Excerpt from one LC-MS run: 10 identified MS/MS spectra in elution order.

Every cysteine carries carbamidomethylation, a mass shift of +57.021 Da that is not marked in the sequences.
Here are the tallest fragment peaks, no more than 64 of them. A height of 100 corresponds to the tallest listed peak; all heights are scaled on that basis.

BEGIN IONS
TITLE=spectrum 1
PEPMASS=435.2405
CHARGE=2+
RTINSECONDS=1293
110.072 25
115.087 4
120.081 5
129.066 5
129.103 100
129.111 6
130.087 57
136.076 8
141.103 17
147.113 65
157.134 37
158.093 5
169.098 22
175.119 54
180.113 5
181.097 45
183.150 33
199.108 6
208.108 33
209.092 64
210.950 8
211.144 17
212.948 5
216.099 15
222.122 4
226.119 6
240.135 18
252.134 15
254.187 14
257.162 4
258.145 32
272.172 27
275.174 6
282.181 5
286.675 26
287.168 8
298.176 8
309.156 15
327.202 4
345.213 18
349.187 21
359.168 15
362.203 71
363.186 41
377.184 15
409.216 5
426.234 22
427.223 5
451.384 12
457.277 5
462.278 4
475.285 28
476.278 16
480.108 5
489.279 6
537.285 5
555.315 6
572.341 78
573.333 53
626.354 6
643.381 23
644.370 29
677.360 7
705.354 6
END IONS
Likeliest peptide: Q[Deamidated]PAPLSQK
Probability correct: 0.98
Measured neutral mass: 868.466 Da
Peak assignments: 129.103 [y1-H2O], 130.087 [y1-NH3], 147.113 [y1], 199.108 [a2], 209.092 [b2-H2O], 257.162 [y2-H2O], 258.145 [y2-NH3], 275.174 [y2], 282.181 [internal-APL], 286.675 [y5 2+], 298.176 [internal-PLS], 362.203 [y3], 377.184 [b4-H2O], 426.234 [parent-H2O 2+], 457.277 [y4-H2O], 475.285 [y4], 555.315 [y5-NH3], 572.341 [y5], 626.354 [y6-NH3], 643.381 [y6], 705.354 [b7-H2O]

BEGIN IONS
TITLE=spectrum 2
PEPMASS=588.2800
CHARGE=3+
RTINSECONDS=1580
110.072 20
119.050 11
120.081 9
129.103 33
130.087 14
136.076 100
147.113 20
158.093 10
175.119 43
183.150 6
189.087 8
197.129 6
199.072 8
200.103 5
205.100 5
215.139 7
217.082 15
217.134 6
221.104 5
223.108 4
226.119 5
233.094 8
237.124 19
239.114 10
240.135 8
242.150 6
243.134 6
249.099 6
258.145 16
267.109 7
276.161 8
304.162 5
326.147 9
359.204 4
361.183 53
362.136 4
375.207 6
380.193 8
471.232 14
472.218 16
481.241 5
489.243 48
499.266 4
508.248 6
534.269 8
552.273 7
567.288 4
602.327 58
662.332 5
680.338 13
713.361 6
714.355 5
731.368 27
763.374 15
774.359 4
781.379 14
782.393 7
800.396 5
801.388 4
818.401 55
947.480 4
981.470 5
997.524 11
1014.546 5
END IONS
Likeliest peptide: LEHTAQTYSELQGER picked at isotope +1
Probability correct: 0.90
Measured neutral mass: 1761.818 Da (M+1 peak)
Peak assignments: 110.072 [Imm-H], 136.076 [Imm-Y], 158.093 [y1-NH3], 175.119 [y1], 189.087 [internal-SE-CO], 199.072 [internal-SE-H2O], 200.103 [internal-AQ], 215.139 [a2], 217.082 [internal-SE], 221.104 [internal-HT-H2O], 239.114 [internal-HT], 242.150 [internal-LQ], 243.134 [b2], 249.099 [internal-EH-H2O], 267.109 [internal-EH], 304.162 [y2], 361.183 [y3], 380.193 [b3], 471.232 [y4-H2O], 472.218 [y4-NH3], 481.241 [b4], 489.243 [y4], 534.269 [b5-H2O], 552.273 [b5], 602.327 [y5], 662.332 [b6-H2O], 680.338 [b6], 713.361 [y6-H2O], 731.368 [y6], 763.374 [b7-H2O], 781.379 [b7], 800.396 [y7-H2O], 818.401 [y7], 981.470 [y8]

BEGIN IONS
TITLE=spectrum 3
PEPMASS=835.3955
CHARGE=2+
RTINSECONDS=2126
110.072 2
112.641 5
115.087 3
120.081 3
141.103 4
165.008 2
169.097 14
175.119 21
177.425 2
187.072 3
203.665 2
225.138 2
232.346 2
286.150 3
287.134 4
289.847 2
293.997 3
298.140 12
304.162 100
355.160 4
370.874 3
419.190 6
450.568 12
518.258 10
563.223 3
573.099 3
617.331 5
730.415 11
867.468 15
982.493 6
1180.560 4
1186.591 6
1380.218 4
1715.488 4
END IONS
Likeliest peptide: GEPAEGFN[Deamidated]HLVVDER
Probability correct: 0.99
Measured neutral mass: 1668.776 Da
Peak assignments: 110.072 [Imm-H], 120.081 [Imm-F], 141.103 [internal-PA-CO], 169.097 [internal-PA], 175.119 [y1], 187.072 [b2], 286.150 [y2-H2O], 287.134 [y2-NH3], 298.140 [internal-EPA], 304.162 [y2], 355.160 [b4], 419.190 [y3], 518.258 [y4], 617.331 [y5], 730.415 [y6], 867.468 [y7], 982.493 [y8], 1186.591 [y10]

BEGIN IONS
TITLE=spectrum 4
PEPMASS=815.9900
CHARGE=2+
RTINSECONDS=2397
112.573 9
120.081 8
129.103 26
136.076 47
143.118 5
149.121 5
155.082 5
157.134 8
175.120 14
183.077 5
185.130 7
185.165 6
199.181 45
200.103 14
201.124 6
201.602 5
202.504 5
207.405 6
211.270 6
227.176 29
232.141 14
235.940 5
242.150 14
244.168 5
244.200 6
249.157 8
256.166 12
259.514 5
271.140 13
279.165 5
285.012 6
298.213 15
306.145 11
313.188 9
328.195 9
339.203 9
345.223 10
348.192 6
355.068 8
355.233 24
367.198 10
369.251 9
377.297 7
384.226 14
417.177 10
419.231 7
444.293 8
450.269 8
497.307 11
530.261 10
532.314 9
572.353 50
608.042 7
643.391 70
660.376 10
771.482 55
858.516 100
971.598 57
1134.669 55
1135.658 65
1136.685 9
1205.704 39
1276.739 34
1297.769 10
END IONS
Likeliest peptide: LLQAAYLSKAGAVLGR
Probability correct: 0.99
Measured neutral mass: 1629.965 Da
Peak assignments: 136.076 [Imm-Y], 175.120 [y1], 199.181 [a2], 200.103 [internal-QA], 201.124 [internal-LS], 227.176 [b2], 232.141 [y2], 242.150 [internal-LQ], 271.140 [internal-QAA], 306.145 [internal-AAY], 313.188 [internal-LQA], 328.195 [y3-NH3], 345.223 [y3], 348.192 [internal-AYL], 355.233 [b3], 384.226 [internal-LQAA], 419.231 [internal-AAYL], 444.293 [y4], 497.307 [b5], 572.353 [y6], 643.391 [y7], 660.376 [b6], 771.482 [y8], 858.516 [y9], 971.598 [y10], 1134.669 [y11], 1205.704 [y12], 1276.739 [y13]

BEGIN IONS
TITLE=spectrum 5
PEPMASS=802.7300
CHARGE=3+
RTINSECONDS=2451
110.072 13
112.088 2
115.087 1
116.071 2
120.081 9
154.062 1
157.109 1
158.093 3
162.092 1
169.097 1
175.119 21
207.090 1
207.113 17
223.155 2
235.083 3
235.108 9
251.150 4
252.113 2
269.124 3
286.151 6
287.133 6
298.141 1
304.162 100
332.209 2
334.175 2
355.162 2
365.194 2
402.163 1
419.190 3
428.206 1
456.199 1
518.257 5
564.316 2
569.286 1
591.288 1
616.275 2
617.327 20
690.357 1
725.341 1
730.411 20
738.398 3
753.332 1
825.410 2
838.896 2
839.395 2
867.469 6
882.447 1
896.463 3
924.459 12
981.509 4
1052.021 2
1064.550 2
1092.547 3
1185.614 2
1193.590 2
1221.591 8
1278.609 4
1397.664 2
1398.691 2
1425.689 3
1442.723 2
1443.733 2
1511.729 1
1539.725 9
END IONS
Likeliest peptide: SFVTFRGEPAEGFNHLVVDER
Probability correct: 0.99
Measured neutral mass: 2405.168 Da
Peak assignments: 110.072 [Imm-H], 112.088 [Imm-R-NH3], 120.081 [Imm-F], 157.109 [y1-H2O], 158.093 [y1-NH3], 169.097 [internal-PA], 175.119 [y1], 207.113 [a2], 223.155 [internal-HL-CO], 235.108 [b2], 251.150 [internal-HL], 286.151 [y2-H2O], 287.133 [y2-NH3], 298.141 [internal-EPA], 304.162 [y2], 334.175 [b3], 355.162 [internal-GEPA], 365.194 [internal-NHL], 402.163 [y3-NH3], 419.190 [y3], 456.199 [internal-GFNH], 518.257 [y4], 616.275 [internal-PAEGFN], 617.327 [y5], 730.411 [y6], 738.398 [b6], 838.896 [b15 2+], 839.395 [b15 2+ iso1], 867.469 [y7], 896.463 [a8], 924.459 [b8], 981.509 [y8], 1052.021 [b19 2+], 1064.550 [a10], 1092.547 [b10], 1185.614 [y10], 1193.590 [a11], 1221.591 [b11], 1278.609 [b12], 1425.689 [b13], 1511.729 [a14], 1539.725 [b14]

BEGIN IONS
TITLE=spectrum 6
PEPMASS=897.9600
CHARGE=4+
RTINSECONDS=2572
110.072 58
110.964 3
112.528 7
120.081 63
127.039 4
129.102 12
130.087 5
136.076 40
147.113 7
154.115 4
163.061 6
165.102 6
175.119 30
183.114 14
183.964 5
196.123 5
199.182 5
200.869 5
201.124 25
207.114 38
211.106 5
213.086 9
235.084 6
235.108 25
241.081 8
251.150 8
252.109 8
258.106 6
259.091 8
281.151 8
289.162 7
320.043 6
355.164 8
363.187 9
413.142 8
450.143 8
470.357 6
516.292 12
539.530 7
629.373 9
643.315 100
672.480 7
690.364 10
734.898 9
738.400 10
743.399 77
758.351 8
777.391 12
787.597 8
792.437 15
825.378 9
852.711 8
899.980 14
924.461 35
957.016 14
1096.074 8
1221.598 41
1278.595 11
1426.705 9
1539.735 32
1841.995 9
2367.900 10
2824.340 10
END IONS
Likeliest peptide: SFVTFRGEPAEGFNHLVVDERTGHIYLGAVNR picked at isotope +1
Probability correct: 0.90
Measured neutral mass: 3587.811 Da (M+1 peak)
Peak assignments: 110.072 [Imm-H], 120.081 [Imm-F], 136.076 [Imm-Y], 175.119 [y1], 183.114 [internal-VT-H2O], 201.124 [internal-VT], 207.114 [a2], 235.108 [b2], 251.150 [internal-HL], 252.109 [internal-NH], 289.162 [y2], 355.164 [internal-GEPA], 516.292 [y5], 629.373 [y6], 734.898 [y13-NH3 2+], 738.400 [b6], 743.399 [y13 2+], 792.437 [y7], 899.980 [y16 2+], 924.461 [b8], 1221.598 [b11], 1278.595 [b12], 1539.735 [b14]

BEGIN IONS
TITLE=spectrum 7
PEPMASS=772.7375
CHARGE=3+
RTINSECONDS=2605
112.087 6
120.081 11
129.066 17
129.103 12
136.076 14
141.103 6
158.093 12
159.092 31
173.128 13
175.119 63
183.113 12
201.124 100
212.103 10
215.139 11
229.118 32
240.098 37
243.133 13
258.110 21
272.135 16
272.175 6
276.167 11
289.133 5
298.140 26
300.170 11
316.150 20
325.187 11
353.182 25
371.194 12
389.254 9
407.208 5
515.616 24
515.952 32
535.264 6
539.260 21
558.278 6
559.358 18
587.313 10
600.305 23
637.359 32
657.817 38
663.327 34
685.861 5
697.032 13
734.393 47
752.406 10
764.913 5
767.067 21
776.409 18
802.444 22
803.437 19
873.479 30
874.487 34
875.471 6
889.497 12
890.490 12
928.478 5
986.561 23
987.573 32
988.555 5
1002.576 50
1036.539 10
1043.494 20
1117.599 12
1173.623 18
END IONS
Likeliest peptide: DLSLEVDRDRDLLIQQTMR
Probability correct: 0.99
Measured neutral mass: 2315.191 Da
Peak assignments: 112.087 [Imm-R-NH3], 158.093 [y1-NH3], 175.119 [y1], 201.124 [a2], 215.139 [internal-LE-CO], 229.118 [b2], 243.133 [internal-LE], 272.135 [internal-DR], 289.133 [y2-NH3], 298.140 [b3-H2O], 316.150 [b3], 407.208 [y3], 535.264 [y4], 558.278 [b5], 600.305 [b10 2+], 637.359 [y10 2+], 657.817 [b11 2+], 663.327 [y5], 685.861 [y11-H2O 2+], 734.393 [y18 3+], 767.067 [parent-NH3 3+], 776.409 [y6], 889.497 [y7], 928.478 [b8], 1002.576 [y8], 1043.494 [b9], 1117.599 [y9]

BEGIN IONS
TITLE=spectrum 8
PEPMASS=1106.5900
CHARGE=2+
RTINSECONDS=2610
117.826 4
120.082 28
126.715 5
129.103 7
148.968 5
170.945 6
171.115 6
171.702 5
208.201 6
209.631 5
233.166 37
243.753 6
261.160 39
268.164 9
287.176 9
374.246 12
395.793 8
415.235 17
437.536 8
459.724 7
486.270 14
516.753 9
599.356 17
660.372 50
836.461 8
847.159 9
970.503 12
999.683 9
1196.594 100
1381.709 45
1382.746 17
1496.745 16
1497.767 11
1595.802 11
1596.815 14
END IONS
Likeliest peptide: LFIATAVDGKPEYFPTISSR
Probability correct: 0.90
Measured neutral mass: 2211.165 Da
Peak assignments: 120.082 [Imm-F], 171.115 [internal-AV], 233.166 [a2], 261.160 [b2], 374.246 [b3], 599.356 [b6-H2O], 660.372 [y6], 970.503 [y8], 1196.594 [y10], 1381.709 [y12], 1496.745 [y13], 1595.802 [y14], 1596.815 [y14 iso1]

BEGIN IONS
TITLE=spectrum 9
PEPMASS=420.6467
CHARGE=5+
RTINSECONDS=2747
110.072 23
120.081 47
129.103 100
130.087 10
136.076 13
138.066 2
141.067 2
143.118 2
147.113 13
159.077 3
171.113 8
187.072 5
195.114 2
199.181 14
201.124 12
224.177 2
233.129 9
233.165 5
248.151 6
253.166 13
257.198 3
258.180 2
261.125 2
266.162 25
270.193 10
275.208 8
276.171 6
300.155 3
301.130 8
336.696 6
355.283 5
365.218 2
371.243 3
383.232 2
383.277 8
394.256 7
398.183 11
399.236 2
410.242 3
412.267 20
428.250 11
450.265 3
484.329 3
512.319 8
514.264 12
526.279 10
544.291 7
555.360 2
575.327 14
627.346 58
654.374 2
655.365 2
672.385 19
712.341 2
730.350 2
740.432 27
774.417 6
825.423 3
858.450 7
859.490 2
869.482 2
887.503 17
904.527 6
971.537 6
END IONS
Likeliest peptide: LLRLEDLFKLGEPYHKK
Probability correct: 0.98
Measured neutral mass: 2098.197 Da
Peak assignments: 110.072 [Imm-H], 120.081 [Imm-F], 129.103 [y1-H2O], 130.087 [y1-NH3], 136.076 [Imm-Y], 147.113 [y1], 199.181 [a2], 257.198 [y2-H2O], 258.180 [y2-NH3], 275.208 [y2], 300.155 [internal-LGE], 336.696 [y5 2+], 355.283 [a3], 383.277 [b3], 394.256 [y3-H2O], 398.183 [internal-PYH], 399.236 [internal-RLE], 412.267 [y3], 428.250 [internal-KLGE], 512.319 [internal-LRLE], 514.264 [internal-RLED], 526.279 [internal-PYHK], 575.327 [y4], 655.365 [y5-NH3], 672.385 [y5], 740.432 [b6], 858.450 [y7], 971.537 [y8]

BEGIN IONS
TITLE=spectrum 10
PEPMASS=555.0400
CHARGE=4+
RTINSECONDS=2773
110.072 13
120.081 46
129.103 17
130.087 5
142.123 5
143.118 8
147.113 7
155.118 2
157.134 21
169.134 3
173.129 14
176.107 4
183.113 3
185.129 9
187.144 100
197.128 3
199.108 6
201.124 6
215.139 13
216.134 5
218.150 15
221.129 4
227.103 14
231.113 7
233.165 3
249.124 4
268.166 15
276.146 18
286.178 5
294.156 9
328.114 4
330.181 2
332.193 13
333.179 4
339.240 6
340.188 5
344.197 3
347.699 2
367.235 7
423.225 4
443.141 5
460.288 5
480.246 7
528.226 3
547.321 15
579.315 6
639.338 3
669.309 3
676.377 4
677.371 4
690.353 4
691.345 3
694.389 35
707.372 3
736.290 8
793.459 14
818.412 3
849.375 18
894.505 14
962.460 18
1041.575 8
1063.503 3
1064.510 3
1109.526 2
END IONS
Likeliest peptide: TLGVHPDDDLLFTVFSKGQK
Probability correct: 0.90
Measured neutral mass: 2216.131 Da
Peak assignments: 110.072 [Imm-H], 120.081 [Imm-F], 129.103 [y1-H2O], 130.087 [y1-NH3], 147.113 [y1], 173.129 [internal-TV-CO], 183.113 [y5 3+], 187.144 [a2], 197.128 [b2-H2O], 201.124 [internal-TV], 215.139 [b2], 216.134 [internal-SK], 221.129 [internal-FT-CO], 231.113 [internal-FT-H2O], 249.124 [internal-FT], 294.156 [internal-GVH], 328.114 [internal-PDD], 332.193 [y3], 347.699 [y6 2+], 443.141 [internal-PDDD], 460.288 [y4], 547.321 [y5], 669.309 [internal-PDDDLL], 676.377 [y6-H2O], 694.389 [y6], 793.459 [y7], 894.505 [y8], 1041.575 [y9], 1063.503 [b10], 1064.510 [b10 iso1]

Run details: Organism(s): Homo sapiens. Cleaved with trypsin. Peptides were fragmented with HCD.